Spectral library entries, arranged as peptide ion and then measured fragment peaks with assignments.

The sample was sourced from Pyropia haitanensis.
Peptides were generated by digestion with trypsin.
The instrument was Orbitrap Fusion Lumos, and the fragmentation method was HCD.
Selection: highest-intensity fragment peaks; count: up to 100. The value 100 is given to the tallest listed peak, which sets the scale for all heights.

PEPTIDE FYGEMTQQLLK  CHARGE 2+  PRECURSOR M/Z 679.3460
120.0626	3	?
120.0801	55	imm. F
120.1001	3	?
129.1013	6	y1-H2O
130.0856	9	y1-NH3
136.0539	4	?
136.0752	63	imm. Y
147.1122	13	y1
153.1026	2	?
157.1340	3	?
159.0753	2	int. GE-CO
171.1137	2	?
175.1178	2	?
178.2351	14	?
181.0965	7	?
185.1267	2	?
187.0717	3	int. GE
221.0935	5	int. YG
224.1332	2	?
226.1195	2	?
230.1158	3	int. TQ
233.0938	2	int. MT
238.1169	3	?
244.1344	2	?
260.1965	8	y2
262.1412	6	?
283.1441	94	a2
311.1398	19	b2
318.1144	4	int. GEM
343.1451	2	?
350.1398	7	?
355.2319	2	int. QLL
358.1755	4	?
368.1611	11	b3
373.2787	8	y3
375.2273	3	?
378.1743	2	?
387.1520	3	?
419.1553	3	?
447.2213	3	?
466.2627	4	?
469.2094	3	a4
471.2517	6	?
481.1728	2	int. YGEM
484.3157	3	y4-NH3
486.2603	3	?
489.2120	6	int. MTQQ
491.2088	4	?
497.2103	3	b4
501.3411	9	y4
519.2205	5	?
547.2184	3	?
557.2549	3	?
566.2656	5	?
584.3302	3	?
587.7846	8	?
602.2857	5	?
611.3455	3	?
612.3496	4	?
620.2659	3	?
628.2977	2	?
629.3975	9	y5
632.2949	4	?
642.2974	3	?
644.3359	3	?
646.3225	4	?
649.2931	3	?
657.2679	4	?
658.2442	5	?
659.3215	3	?
667.3378	5	?
670.8844	4	?
675.2781	7	?
730.4479	21	y6
747.3295	3	?
759.3918	4	?
770.3599	3	?
788.3631	9	?
796.3759	4	?
858.4464	4	?
861.4877	30	y7
875.4398	3	?
893.4246	20	?
901.4549	4	?
972.5120	4	y8-H2O
984.4923	3	?
990.5211	13	y8
991.5372	5	?
994.4509	4	?
1004.4517	6	?
1029.5345	6	y9-H2O
1030.5386	6	y9-NH3
1047.5499	100	y9
1091.5178	3	?
1210.6034	13	y10
Est. probability: 99%

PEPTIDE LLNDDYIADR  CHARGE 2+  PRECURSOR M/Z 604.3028
175.1200	19	y1
178.2079	10	?
178.2460	22	?
199.1832	48	a2
227.1767	14	b2
361.1873	10	y3
467.6939	9	?
474.2713	13	y4
490.7902	17	?
499.7568	8	?
510.2327	9	?
588.7625	10	?
637.3369	24	y5
752.3654	19	y6
753.3821	10	?
867.3959	22	y7
868.4133	12	?
964.4467	13	?
981.4426	100	y8
1094.5238	19	y9
1095.5105	11	?
Est. probability: 99%

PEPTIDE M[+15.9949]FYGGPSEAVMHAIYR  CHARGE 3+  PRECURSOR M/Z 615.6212
175.0869	12	?
175.1196	36	y1
178.2356	82	?
186.0918	14	?
203.1176	32	?
267.1172	100	a2
286.1380	13	?
295.1116	32	b2
303.1774	40	?
330.1846	13	y5++
394.1782	15	b3-CH4SO
414.2159	12	?
458.1807	22	b3
481.2197	12	?
494.4554	13	?
522.3041	51	y4
570.2630	16	?
594.3051	21	?
594.6272	22	?
594.9532	16	?
598.2740	21	?
599.2859	15	?
637.3315	34	y11++
638.3217	17	?
659.3667	72	y5
665.8275	46	y12++
687.3008	16	?
694.3513	37	y13++
769.3530	16	?
775.8842	33	y14++
790.4061	94	y6
791.3997	48	?
818.8690	16	?
873.4969	46	?
889.4731	71	y7
960.5113	82	y8
1089.5413	37	y9
1176.6012	38	y10
1177.5886	26	?
Est. probability: 99%

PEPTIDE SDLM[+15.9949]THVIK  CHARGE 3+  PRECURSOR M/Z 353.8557
110.0706	36	imm. H
112.0375	4	?
115.0495	34	?
116.0704	6	?
120.0805	10	?
126.0556	5	?
129.1018	42	y1-H2O
130.0504	6	?
130.0855	48	y1-NH3
131.0808	15	?
136.0744	12	?
141.1019	10	?
147.1124	61	y1
157.0604	100	?
157.0930	11	?
158.0910	5	?
169.0982	6	?
169.1317	7	?
169.7619	5	?
175.0702	41	a2
175.1189	32	?
178.2202	25	?
180.1012	31	?
183.1136	16	?
185.1649	8	?
189.0835	8	?
193.0999	9	?
201.1231	85	?
203.0666	16	b2
207.0858	8	?
209.1395	10	?
211.1175	8	?
221.1000	11	?
229.1223	11	?
235.0826	20	?
236.0806	9	?
237.1348	20	?
239.1143	32	?
244.1657	21	?
260.1969	23	y2
281.1615	10	?
281.6496	10	?
306.1582	7	?
313.2141	7	?
318.1825	7	?
322.1539	16	?
325.2239	8	?
337.1678	28	?
337.6597	46	?
338.1827	45	int. THV
340.7072	10	?
345.6843	10	?
346.1710	12	?
350.2201	9	int. HVI
359.2658	16	y3
386.1516	14	int. M[+15.9949]TH
393.2231	16	?
421.2172	25	?
457.2241	15	b8++
464.2583	20	?
465.2722	10	?
467.2138	7	?
470.2277	13	?
471.2323	15	?
485.2164	21	int. M[+15.9949]THV
496.3221	17	y4
499.2407	14	?
532.2608	7	?
534.3047	15	?
544.3033	7	?
561.3176	7	?
570.3026	8	?
594.3017	13	?
597.3773	27	y5
598.3145	21	?
680.4111	31	y6-CH4SO
685.3847	7	?
744.4063	16	y6
Est. probability: 99%

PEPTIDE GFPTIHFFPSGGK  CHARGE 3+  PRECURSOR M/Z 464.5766
121.0840	10	?
129.1024	9	y1-H2O
130.0871	4	y1-NH3
136.0752	2	?
141.8785	3	?
147.1138	6	y1
166.0615	4	?
171.1135	10	int. PT-CO
175.1187	4	?
177.1027	100	a2
177.1391	3	?
178.2191	18	?
178.2556	4	?
181.0987	14	int. PT-H2O
186.1226	3	y2-H2O
187.1438	3	?
199.1082	13	int. PT
204.1351	5	y2
205.0974	11	b2
206.5978	3	?
223.1205	4	y5++
242.1146	3	int. PSG
251.1519	5	int. IH
257.1382	5	?
261.1562	13	y3
285.1313	11	?
294.1794	5	?
297.1248	8	?
298.6688	7	?
299.1415	5	?
317.1490	4	?
343.0186	5	?
343.1638	6	?
348.1896	12	y4
352.1933	5	?
358.1963	9	?
360.0301	3	?
361.0280	18	?
362.1802	4	?
372.1992	3	?
379.6937	5	?
380.1942	7	?
392.1971	8	int. FFP
396.8810	4	?
398.2122	4	?
414.1880	5	?
421.2564	10	?
427.2307	8	y5-H2O
431.0878	9	?
432.2115	4	?
438.7232	31	y8++
445.2419	72	y5
446.2394	13	?
449.2540	18	int. PTIH
450.2046	68	?
495.2607	4	y9++
523.2761	4	?
545.7911	6	y10++
550.7664	3	?
551.2897	7	?
552.3022	3	?
592.3098	24	y6
593.3024	9	?
594.3131	14	y11++
596.3150	14	?
597.3276	6	?
739.3734	30	y7
743.3841	9	int. PTIHFF
876.4336	23	y8
989.5360	4	y9
Est. probability: 99%